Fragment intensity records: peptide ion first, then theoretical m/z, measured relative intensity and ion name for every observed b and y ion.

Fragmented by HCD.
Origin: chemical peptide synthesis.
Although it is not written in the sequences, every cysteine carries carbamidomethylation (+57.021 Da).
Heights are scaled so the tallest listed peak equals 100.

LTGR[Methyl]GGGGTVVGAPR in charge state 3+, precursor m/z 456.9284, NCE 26
175.119 2 y(1)
215.139 2 b(2)
250.153 13 y(5)²⁺
272.172 4 y(2)
299.687 2 y(6)²⁺
343.209 8 y(3)
386.209 6 b(9)²⁺
400.230 100 y(4)
435.743 6 y(10)²⁺
499.299 69 y(5)
577.823 15 y(13)²⁺
598.367 7 y(6)
613.342 2 b(7)
628.347 15 y(14)²⁺
670.363 6 b(8)
771.411 35 b(9)
870.479 39 y(10)

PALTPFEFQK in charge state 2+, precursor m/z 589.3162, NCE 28
147.113 7 y(1)
169.097 54 b(2)
275.171 4 y(2)
282.181 37 b(3)
383.229 19 b(4)
398.205 7 y(6)²⁺
422.240 13 y(3)
551.282 3 y(4)
698.351 3 y(5)
795.404 100 y(6)
896.451 42 y(7)
1009.535 47 y(8)
1080.572 31 y(9)

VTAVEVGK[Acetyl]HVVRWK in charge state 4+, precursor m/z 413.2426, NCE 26
147.113 1 y(1)
201.123 17 b(2)
272.160 4 b(3)
333.192 2 y(2)
351.210 3 y(8)³⁺
371.229 1 b(4)
384.233 4 y(9)³⁺
412.748 8 y(6)²⁺
460.270 8 y(11)³⁺
489.293 5 y(3)
497.801 5 y(7)²⁺
500.271 1 b(5)
526.312 43 y(8)²⁺
575.846 54 y(9)²⁺
588.362 8 y(4)
640.367 100 y(10)²⁺
687.430 8 y(5)
689.901 76 y(11)²⁺
725.420 14 y(12)²⁺
824.489 8 y(6)
1051.616 3 y(8)

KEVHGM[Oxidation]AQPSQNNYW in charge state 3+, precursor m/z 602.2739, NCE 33
205.097 100 y(1)
349.668 9 b(6)²⁺
357.213 9 b(3)
368.160 26 y(2)
385.187 16 b(7)²⁺
449.216 47 b(8)²⁺
494.272 19 b(4)
497.742 7 b(9)²⁺
551.294 2 b(5)
605.288 12 b(11)²⁺
662.309 16 b(12)²⁺
698.329 5 b(6)
719.331 19 b(13)²⁺
769.366 12 b(7)
800.862 5 b(14)²⁺
897.425 33 b(8)
1081.510 2 b(10)

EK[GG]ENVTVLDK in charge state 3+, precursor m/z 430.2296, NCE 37
147.113 52 y(1)
262.140 100 y(2)
372.188 14 b(2)
375.224 70 y(3)
474.292 36 y(4)
501.230 13 b(3)
575.340 34 y(5)
615.273 7 b(4)
714.342 3 b(5)

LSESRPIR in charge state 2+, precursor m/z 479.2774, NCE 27
175.119 37 y(1)
201.123 10 b(2)
271.182 2 y(4)²⁺
314.698 100 y(5)²⁺
379.219 3 y(6)²⁺
385.256 18 y(3)
422.735 8 y(7)²⁺
573.299 12 b(5)
783.436 29 b(7)
844.464 3 y(7)

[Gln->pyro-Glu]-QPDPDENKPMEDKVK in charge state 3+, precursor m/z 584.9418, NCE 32
147.113 23 y(1)
209.092 100 b(2)
246.181 14 y(2)
324.119 25 b(3)
374.276 13 y(3)
421.172 7 b(4)
423.723 32 y(7)²⁺
487.771 9 y(8)²⁺
489.303 11 y(4)
536.199 10 b(5)
544.792 14 y(9)²⁺
568.240 3 b(10)²⁺
609.313 19 y(10)²⁺
618.346 17 y(5)
665.241 5 b(6)
666.827 38 y(11)²⁺
715.353 85 y(12)²⁺
749.386 16 y(6)
772.867 19 y(13)²⁺
846.439 75 y(7)
974.534 4 y(8)
1088.577 4 y(9)

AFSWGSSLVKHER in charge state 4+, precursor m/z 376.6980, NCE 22
175.119 8 y(1)
219.113 13 b(2)
221.114 2 y(3)²⁺
261.161 2 y(6)³⁺
290.171 4 y(7)³⁺
304.162 2 y(2)
306.145 2 b(3)
319.182 5 y(8)³⁺
334.696 8 y(5)²⁺
338.189 2 y(9)³⁺
391.238 14 y(6)²⁺
400.216 4 y(10)³⁺
429.226 9 y(11)³⁺
434.754 29 y(7)²⁺
441.220 10 y(3)
478.270 16 y(8)²⁺
506.780 100 y(9)²⁺
569.315 9 y(4)
599.820 19 y(10)²⁺
600.812 3 b(11)²⁺
643.336 7 y(11)²⁺
668.384 5 y(5)